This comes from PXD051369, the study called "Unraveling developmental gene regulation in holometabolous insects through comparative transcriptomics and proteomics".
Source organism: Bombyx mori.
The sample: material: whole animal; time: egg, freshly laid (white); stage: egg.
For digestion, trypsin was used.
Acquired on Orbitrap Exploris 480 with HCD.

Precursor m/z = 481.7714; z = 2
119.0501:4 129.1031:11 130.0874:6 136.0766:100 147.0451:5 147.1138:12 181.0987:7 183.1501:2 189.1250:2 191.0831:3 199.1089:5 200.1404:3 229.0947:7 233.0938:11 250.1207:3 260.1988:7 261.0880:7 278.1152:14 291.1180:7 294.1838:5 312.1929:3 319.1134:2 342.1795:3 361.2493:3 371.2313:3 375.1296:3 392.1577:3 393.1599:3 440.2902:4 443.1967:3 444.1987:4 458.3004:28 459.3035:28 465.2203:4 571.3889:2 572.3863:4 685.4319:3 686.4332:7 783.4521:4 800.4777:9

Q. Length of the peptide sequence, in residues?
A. Number of residues: 8.

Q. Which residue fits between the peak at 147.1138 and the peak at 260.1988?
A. The residue matching the gap of 113.0850 is leucine or isoleucine (L/I), residue mass 113.0841.

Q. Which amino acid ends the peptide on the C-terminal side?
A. K, that is, lysine.

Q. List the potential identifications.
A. YNNIPTIK (almost certain)

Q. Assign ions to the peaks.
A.
y1-H2O: 129.1031
y1-NH3: 130.0874
imm Y: 136.0766
y1: 147.1138
internal PT-H2O: 181.0987
internal PT: 199.1089
internal NN: 229.0947
a2: 250.1207
y2: 260.1988
b2-NH3: 261.0880
b2: 278.1152
internal IPT-H2O: 294.1838
internal IPT: 312.1929
internal NNI: 342.1795
y3: 361.2493
b3-NH3: 375.1296
b3: 392.1577
y4-H2O: 440.2902
y4: 458.3004
y5: 571.3889
y6: 685.4319

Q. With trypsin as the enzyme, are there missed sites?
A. Missed sites: 0.